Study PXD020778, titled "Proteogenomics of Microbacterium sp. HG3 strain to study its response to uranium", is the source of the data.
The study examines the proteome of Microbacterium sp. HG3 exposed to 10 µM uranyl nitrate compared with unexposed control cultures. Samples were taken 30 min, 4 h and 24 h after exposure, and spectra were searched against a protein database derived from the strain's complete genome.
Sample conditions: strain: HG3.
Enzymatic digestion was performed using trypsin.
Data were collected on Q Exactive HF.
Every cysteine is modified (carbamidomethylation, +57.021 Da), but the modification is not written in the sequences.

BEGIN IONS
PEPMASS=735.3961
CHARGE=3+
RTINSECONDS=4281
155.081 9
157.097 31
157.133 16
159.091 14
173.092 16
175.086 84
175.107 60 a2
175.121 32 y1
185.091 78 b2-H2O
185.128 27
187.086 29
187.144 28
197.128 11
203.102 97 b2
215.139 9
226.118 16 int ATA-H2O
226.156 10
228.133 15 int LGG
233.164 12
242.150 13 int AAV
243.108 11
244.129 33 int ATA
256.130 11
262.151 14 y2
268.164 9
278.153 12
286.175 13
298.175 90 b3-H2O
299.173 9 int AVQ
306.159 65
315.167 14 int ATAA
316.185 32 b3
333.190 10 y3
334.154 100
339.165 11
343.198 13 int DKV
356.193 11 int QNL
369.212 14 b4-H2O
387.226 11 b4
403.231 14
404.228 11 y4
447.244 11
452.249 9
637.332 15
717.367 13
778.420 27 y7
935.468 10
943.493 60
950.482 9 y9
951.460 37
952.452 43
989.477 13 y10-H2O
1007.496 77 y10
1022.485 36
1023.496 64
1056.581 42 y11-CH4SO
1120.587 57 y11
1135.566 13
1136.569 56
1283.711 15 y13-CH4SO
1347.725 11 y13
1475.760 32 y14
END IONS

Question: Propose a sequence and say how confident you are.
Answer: TTIATAAVQNLLGGDKVM[Oxidation]AASR, 99%

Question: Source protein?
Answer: NAD(P)-dependent oxidoreductase (NMQ05_16205, A0ACD4B5H1, Microbacterium maritypicum), residues 195 to 216.

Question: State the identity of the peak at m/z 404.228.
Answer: m/z 404.228 is identified as y4, representing the last 4 residues (AASR), charge 1+.

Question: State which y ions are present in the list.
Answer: y1, y2, y3, y4, y7, y9, y10, y11, y13 and y14.

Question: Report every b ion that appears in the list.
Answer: b2, b3 and b4.